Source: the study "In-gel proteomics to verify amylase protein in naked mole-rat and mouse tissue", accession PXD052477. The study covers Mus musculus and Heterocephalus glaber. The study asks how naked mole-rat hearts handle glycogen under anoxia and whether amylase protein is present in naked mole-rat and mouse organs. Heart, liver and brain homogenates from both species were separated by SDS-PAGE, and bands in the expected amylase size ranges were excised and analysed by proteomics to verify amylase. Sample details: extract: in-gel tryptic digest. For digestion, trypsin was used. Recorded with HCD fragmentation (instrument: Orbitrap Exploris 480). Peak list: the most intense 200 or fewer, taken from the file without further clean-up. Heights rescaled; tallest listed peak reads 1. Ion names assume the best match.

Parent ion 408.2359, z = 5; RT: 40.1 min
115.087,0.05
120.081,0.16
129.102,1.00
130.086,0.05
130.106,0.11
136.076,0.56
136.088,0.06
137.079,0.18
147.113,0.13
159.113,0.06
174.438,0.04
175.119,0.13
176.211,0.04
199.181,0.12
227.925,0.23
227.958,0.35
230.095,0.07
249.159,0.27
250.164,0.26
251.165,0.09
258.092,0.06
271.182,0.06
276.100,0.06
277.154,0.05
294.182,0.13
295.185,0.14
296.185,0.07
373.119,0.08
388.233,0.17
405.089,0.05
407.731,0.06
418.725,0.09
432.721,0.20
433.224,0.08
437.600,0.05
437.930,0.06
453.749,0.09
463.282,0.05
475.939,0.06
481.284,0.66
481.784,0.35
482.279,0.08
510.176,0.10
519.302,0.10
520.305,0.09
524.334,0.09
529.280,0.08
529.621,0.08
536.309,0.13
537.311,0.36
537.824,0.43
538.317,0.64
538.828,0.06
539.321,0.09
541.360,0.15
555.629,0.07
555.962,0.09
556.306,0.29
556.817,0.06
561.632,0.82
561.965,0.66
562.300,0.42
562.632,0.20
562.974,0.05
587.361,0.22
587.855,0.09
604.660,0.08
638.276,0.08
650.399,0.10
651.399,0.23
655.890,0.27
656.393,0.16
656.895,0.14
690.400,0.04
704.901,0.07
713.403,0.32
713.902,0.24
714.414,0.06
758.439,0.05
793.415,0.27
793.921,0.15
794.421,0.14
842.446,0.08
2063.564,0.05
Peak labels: y1 +R at 175.119; y4 +PIR at 541.360; y4++ at 271.182; y6++ +SF at 388.233; y8++ +SV at 481.284; y9++ +L at 537.824; y10++ +V at 587.361; y11++ +H at 655.890; y11+++ at 437.600; y12++ +N(deam) at 713.403; y12+++ at 475.939; y13++ +C(cam) at 793.415; y13+++ at 529.280; y14+++ +P at 561.632; b7++ at 432.721; y4-NH3 at 524.334; y6-NH3 at 758.439; a2 at 199.181; internal-PC(cam)N(deam) at 373.119; internal-PC(cam)N(deam)H at 510.176; imm(F) at 120.081; b7++ isotope at 433.224; y8++ isotope at 481.784; y14+++ isotope at 561.965; y14+++ 2nd isotope at 562.300; y14+++ 3rd isotope at 562.632; y11++ isotope at 656.393; y11++ 2nd isotope at 656.895; y12++ isotope at 713.902; y13++ isotope at 793.921; y13++ 2nd isotope at 794.421
Interpretation: IIKPC(cam)N(deam)HVLSVSFPIRR
Conf.: 0.99
PTMs: carbamidomethylation on C5 and deamidation on N6; Molecular formula: C92H153N27O23S; Explained intensity: 48%; Cleavages seen: 10 of 16; Order taken from the database: I1-K3, S10-V11, S12-F13, P14-R16